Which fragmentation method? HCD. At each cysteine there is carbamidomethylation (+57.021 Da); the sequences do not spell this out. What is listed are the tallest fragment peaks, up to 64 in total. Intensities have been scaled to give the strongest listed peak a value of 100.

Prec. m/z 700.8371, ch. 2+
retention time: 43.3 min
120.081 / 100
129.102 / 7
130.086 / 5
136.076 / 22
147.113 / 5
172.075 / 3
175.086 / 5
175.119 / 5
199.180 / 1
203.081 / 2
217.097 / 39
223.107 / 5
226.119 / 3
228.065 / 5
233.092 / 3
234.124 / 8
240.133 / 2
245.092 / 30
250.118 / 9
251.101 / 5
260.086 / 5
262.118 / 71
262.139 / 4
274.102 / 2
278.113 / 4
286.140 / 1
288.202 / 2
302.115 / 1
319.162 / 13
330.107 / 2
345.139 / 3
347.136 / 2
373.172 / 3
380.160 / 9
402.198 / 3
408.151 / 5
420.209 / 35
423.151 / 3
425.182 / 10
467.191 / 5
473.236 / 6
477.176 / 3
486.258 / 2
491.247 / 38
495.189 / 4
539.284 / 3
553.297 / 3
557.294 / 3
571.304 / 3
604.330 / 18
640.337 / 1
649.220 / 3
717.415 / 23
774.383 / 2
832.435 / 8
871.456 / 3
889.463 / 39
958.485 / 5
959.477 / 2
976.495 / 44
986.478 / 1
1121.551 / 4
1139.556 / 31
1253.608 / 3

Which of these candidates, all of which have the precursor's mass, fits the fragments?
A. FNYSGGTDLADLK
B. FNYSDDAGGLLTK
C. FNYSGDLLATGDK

Answer: C
In terms of matched b and y ions, the counts are 8 for A, 7 for B and 13 for C.

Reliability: 0.99
Annotation:
y_1+	147.113
y_2+	262.139
y_3+	319.162
y_4+	420.209
y_5+	491.247
y_6+	604.330
y_7+	717.415
y_8+	832.435
y_9+	889.463
y_10+	976.495
y_12+	1253.608
b_2+	262.118
b_3+	425.182
y_1-H2O+	129.102
y_1-NH3+	130.086
y_4-H2O+	402.198
y_5-H2O+	473.236
y_9-H2O+	871.456
y_10-H2O+	958.485
y_10-NH3+	959.477
y_11-H2O+	1121.551
b_2-NH3+	245.092
b_3-NH3+	408.151
b_4-NH3+	495.189
a_2+	234.124
internal-YS-CO	223.107
internal-YS-H2O	233.092
internal-NY-CO	250.118
internal-YS	251.101
internal-SGD	260.086
internal-TGD	274.102
internal-NY	278.113
internal-GDL	286.140
internal-ATGD	345.139
internal-SGDL	373.172
internal-YSGD	423.151
imm(F)	120.081
imm(Y)	136.076